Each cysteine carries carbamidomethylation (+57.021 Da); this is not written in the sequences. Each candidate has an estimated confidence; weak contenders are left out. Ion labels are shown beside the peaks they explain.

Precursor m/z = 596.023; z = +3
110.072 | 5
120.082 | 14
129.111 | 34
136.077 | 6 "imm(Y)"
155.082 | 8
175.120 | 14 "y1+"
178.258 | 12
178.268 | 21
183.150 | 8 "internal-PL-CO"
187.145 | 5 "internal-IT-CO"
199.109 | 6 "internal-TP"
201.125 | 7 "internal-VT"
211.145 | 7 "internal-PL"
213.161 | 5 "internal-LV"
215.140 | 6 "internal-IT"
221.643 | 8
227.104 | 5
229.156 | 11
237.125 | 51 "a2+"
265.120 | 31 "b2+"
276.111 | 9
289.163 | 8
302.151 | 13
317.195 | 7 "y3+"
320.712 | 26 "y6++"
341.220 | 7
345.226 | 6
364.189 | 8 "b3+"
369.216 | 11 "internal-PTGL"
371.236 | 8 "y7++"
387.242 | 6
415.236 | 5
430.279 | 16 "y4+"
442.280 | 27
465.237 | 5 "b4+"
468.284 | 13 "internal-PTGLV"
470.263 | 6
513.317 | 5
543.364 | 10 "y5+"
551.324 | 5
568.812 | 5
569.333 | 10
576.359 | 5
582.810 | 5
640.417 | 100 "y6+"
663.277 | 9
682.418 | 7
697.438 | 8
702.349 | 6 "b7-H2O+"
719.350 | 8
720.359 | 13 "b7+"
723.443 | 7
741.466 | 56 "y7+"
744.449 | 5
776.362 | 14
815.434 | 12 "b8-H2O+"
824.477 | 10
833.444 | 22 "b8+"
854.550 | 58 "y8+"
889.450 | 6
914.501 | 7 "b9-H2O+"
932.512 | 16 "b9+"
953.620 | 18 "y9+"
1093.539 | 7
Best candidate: TYVTPTGLVITPLLAAR
Confidence: 0.99
Mods: none
Elemental formula: C83H140N20O23
Explained intensity: 64%
Bond coverage: 12 of 16
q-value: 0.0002
Source protein: LPS-assembly protein LptD (lptD, Q2KA81)

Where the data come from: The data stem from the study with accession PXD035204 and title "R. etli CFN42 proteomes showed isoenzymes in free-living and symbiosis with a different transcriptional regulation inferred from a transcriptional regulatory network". The sample is from Rhizobium etli CFN 42. Protease: trypsin. Setup: LTQ, HCD.